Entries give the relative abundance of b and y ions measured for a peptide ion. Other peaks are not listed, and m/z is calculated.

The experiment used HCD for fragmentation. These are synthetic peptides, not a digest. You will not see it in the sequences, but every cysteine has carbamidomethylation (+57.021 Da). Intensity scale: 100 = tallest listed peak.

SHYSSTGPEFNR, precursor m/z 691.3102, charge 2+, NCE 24
175.1190	2	y1
225.0982	100	b2
289.1619	3	y2
388.1616	45	b3
436.2303	4	y3
475.1936	12	b4
562.2256	5	b5
579.2647	2	y10++
647.7942	18	y11++
662.3256	11	y5
663.2733	6	b6
719.3471	21	y6
720.2947	5	b7
820.3948	13	y7
907.4268	19	y8
946.3901	3	b9
994.4589	55	y9
1093.4585	2	b10
1157.5222	86	y10
1207.5015	2	b11

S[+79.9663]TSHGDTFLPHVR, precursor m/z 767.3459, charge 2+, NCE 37
175.1190	39	y1
274.1874	10	y2
411.2463	9	y3
508.2990	90	y4
521.2775	5	y9++
589.8069	37	y10++
621.3831	19	y5
633.3229	4	y11++
768.4515	22	y6
869.4992	52	y7
984.5261	29	y8
1041.5476	100	y9
1178.6066	13	y10

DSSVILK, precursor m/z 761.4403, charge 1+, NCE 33
147.1128	22	y1
260.1969	45	y2
290.0983	80	b3
373.2809	38	y3
389.1667	100	b4
472.3493	18	y4
502.2508	58	b5
615.3348	8	b6

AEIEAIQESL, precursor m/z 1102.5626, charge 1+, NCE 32
132.1019	3	y1
201.0870	42	b2
219.1339	14	y2
314.1711	81	b3
443.2137	40	b4
476.2351	10	y4
514.2507	100	b5
627.3348	24	b6
755.3934	5	b7
884.4360	5	b8

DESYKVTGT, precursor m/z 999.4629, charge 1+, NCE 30
245.0768	29	b2
332.1089	67	b3
495.1722	19	b4
505.2980	30	y5
623.2672	28	b5
668.3614	12	y6
722.3356	100	b6
755.3934	13	y7
823.3832	29	b7
880.4047	12	b8

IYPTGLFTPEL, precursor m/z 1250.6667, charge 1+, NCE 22
358.1973	7	y3
459.2449	8	y4
532.2766	2	b5
606.3134	4	y5
645.3607	13	b6
719.3974	2	y6
776.4189	4	y7
792.4291	28	b7
893.4767	100	b8
974.5193	59	y9
990.5295	2	b9
1119.5721	8	b10
1137.5826	3	y10

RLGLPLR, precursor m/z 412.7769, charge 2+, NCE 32
175.1190	100	y1
269.1790	8	b5++
270.1924	4	b2
288.2030	3	y2
327.2139	8	b3
385.2558	17	y3
440.2980	68	b4
498.3398	3	y4
537.3508	6	b5
555.3613	39	y5
650.4348	23	b6
668.4454	30	y6

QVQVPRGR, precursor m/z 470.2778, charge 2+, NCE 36
175.1190	100	y1
228.1343	45	b2
232.1404	16	y2
292.6850	14	y5++
356.1928	16	b3
356.7143	16	y6++
383.2219	12	b7++
406.2485	19	y7++
485.2943	64	y4
584.3627	14	y5
712.4213	50	y6

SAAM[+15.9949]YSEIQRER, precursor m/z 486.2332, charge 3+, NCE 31
159.0764	32	b2
175.1190	9	y1
230.1135	10	b3
351.2063	9	y5++
377.1489	3	b4
415.7276	5	y6++
459.2436	25	y7++
540.7753	100	y8++
614.2930	38	y9++
649.8115	53	y10++
685.3301	6	y11++